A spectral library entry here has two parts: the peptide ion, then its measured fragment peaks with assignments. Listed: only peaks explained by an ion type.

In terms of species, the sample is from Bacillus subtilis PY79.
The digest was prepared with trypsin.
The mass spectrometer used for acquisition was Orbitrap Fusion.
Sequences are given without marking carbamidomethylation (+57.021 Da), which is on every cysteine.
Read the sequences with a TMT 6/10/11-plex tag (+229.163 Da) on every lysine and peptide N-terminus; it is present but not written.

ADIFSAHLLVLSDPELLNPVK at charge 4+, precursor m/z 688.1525
ion 110.072: 15 immonium H
ion 120.081: 8 immonium F
ion 199.108: 4 internal PE-CO
ion 227.103: 12 internal PE
ion 230.171: 21 cleaved tag
ion 340.188: 4 internal PEL
ion 376.277: 42 y1
ion 416.236: 6 b2
ion 475.346: 19 y2
ion 529.315: 5 b3
ion 572.399: 84 y3
ion 686.442: 18 y4
ion 763.421: 6 b5
ion 816.449: 8 b6-H2O
ion 834.458: 35 b6
ion 943.520: 17 a7
ion 971.516: 97 b7
ion 1084.600: 96 b8
ion 1169.693: 8 a9
ion 1197.684: 100 b9
ion 1268.759: 8 a10
ion 1296.755: 61 b10
ion 1409.839: 11 b11
ion 1478.861: 7 b12-H2O
ion 1593.889: 14 b13-H2O
ion 1611.900: 44 b13
ion 1837.994: 15 b15
How sure: firm, 99%